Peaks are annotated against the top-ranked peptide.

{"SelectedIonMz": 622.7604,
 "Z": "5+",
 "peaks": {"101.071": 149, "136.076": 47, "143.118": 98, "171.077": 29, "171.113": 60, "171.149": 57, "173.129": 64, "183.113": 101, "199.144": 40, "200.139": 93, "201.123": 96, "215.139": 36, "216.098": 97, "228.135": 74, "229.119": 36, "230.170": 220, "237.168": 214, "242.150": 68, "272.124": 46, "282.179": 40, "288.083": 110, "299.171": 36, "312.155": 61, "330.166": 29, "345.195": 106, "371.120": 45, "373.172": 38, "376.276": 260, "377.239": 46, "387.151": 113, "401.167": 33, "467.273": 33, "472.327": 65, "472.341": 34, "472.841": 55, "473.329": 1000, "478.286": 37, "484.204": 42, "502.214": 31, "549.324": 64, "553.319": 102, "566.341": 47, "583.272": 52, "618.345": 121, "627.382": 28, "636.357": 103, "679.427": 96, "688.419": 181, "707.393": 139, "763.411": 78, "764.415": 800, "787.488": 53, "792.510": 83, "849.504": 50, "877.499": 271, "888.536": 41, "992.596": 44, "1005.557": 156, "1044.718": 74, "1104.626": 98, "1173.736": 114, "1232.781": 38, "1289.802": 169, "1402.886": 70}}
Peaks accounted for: 376.276 is y1 | 472.341 is y4++ | 1044.718 is y5 | 1232.781 is y7 | 1289.802 is y8 | 1402.886 is y9 | 549.324 is y21^5 | 467.273 is b4 | 566.341 is b5 | 679.427 is b6 | 792.510 is b7 | 101.071 is imm Q | 230.170 is tag ion
Rank 1: RPNVVLLLTDDQDEVLGGMTPLK(tmt)K(tmt)
Reliability: high, 90%
Molecular formula: C132[13C]8H239N33[15N]2O41S
Calculated monoisotopic mass: 3108.7623 Da
Precursor mass error: +1.1 ppm
Neutral mass: 3108.766 Da
Residues the ladder does not order: R1-N3, L8-V15, G18-M19, P21-K23

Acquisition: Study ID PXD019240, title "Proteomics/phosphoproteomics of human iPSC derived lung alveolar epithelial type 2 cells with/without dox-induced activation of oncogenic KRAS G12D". The sample derives from Homo sapiens. The sample: strain: iPSC line with NKX2-1 GFP and SFTPC tdTomato reporters; material: iPSC-derived alveolar epithelial type 2 cells; genotype: doxycycline-inducible KRAS G12D in AAVS1; extract: whole proteome; tmt mix: doxycycline vs vehicle. Digestion protease: trypsin. The mass spectrometer used for acquisition was Q Exactive HF-X. Peaks come from MaxQuant's processed lists, in which most multiply charged fragments are given as 1+.